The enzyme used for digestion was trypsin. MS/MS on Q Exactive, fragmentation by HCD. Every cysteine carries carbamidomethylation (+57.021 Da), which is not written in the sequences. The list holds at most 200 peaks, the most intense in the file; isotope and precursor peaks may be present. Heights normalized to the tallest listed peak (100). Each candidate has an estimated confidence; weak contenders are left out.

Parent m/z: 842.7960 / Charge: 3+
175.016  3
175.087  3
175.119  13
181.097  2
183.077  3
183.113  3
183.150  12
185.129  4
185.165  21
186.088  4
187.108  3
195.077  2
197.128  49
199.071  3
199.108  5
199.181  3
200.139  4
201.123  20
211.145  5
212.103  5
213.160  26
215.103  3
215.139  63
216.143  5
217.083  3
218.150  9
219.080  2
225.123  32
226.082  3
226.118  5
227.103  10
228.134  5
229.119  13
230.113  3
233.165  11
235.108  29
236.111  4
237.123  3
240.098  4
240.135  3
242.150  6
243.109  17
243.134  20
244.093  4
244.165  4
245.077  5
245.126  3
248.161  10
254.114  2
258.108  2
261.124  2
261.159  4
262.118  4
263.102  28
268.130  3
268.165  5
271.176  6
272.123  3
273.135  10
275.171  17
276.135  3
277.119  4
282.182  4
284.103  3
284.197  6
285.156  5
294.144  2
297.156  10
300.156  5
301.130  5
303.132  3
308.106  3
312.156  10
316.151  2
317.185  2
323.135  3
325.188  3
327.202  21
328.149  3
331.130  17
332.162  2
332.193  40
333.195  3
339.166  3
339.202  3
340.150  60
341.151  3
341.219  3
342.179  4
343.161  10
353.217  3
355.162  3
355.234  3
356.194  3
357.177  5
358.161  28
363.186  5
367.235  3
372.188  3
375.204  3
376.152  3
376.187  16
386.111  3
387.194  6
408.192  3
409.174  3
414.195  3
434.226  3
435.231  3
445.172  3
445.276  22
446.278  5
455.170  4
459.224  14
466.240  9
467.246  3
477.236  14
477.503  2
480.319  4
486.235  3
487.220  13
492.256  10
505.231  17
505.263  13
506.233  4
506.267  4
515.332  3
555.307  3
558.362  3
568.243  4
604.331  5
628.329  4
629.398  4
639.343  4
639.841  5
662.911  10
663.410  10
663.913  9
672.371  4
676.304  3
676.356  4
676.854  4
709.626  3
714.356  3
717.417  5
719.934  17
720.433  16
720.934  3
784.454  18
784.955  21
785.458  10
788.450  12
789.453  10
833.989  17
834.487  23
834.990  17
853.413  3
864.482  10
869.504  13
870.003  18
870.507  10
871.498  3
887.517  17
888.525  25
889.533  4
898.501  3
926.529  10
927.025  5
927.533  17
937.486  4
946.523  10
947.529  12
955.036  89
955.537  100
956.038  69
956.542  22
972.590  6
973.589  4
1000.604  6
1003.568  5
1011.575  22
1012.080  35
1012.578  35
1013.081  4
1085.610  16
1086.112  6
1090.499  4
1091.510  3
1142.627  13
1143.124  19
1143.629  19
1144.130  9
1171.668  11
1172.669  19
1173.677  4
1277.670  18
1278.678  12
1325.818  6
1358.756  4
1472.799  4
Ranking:
  EIDFLGNAVENPVRPFVAILGGAK | confident
Modifications: none | Chemical formula: C116H184N30O33 | Calculated mass: 2525.3642 Da | Mass error: +0.8 ppm | Share of listed intensity explained: 64% | Bond coverage: 17 of 23
Fragment matches: 185.129 internal AI; 186.088 internal NA; 197.128 internal PV; 200.139 y2-H2O; 201.123 y2-NH3; 212.103 internal NP; 215.139 a2; 216.143 a2 M+1; 218.150 y2; 225.123 b2-H2O; 226.082 internal EN-H2O; 228.134 internal LGG; 229.119 internal ID; 233.165 internal FL-CO; 235.108 internal DF-CO; 236.111 internal DF-CO M+1; 243.109 internal GNA; 243.134 b2; 244.093 internal EN; 261.159 internal FL; 263.102 internal DF; 275.171 y3; 284.197 internal VAI; 285.156 internal LGN; 300.156 internal AVE; 332.193 y4; 333.195 y4 M+1; 340.150 b3-H2O; 341.151 b3-H2O M+1; 341.219 internal ILGG; 342.179 internal GNAV; 343.161 internal VEN; 355.234 internal AILG; 356.194 internal LGNA; 358.161 b3; 376.187 internal IDF; 414.195 internal NAVE; 445.276 y5; 446.278 y5 M+1; 477.236 a4; 487.220 b4-H2O; 505.231 b4; 506.233 b4 M+1; 558.362 y6; 629.398 y7; 662.911 y13 2+; 663.410 y13 2+ M+1; 663.913 y13 2+ M+2; 719.934 y14 2+; 720.433 y14 2+ M+1; 720.934 y14 2+ M+2; 784.454 y15 2+; 784.955 y15 2+ M+1; 785.458 y15 2+ M+2; 833.989 y16 2+; 834.487 y16 2+ M+1; 834.990 y16 2+ M+2; 869.504 y17 2+; 870.003 y17 2+ M+1; 870.507 y17 2+ M+2; 926.529 y18 2+; 927.025 y18 2+ M+1; 946.523 y19-NH3 2+; 955.036 y19 2+; 955.537 y19 2+ M+1; 956.038 y19 2+ M+2; 956.542 y19 2+ M+3; 972.590 y10; 973.589 y10 M+1; 1011.575 y20 2+; 1012.080 y20 2+ M+1; 1012.578 y20 2+ M+2; 1013.081 y20 2+ M+3; 1142.627 y22 2+; 1143.124 y22 2+ M+1; 1143.629 y22 2+ M+2; 1144.130 y22 2+ M+3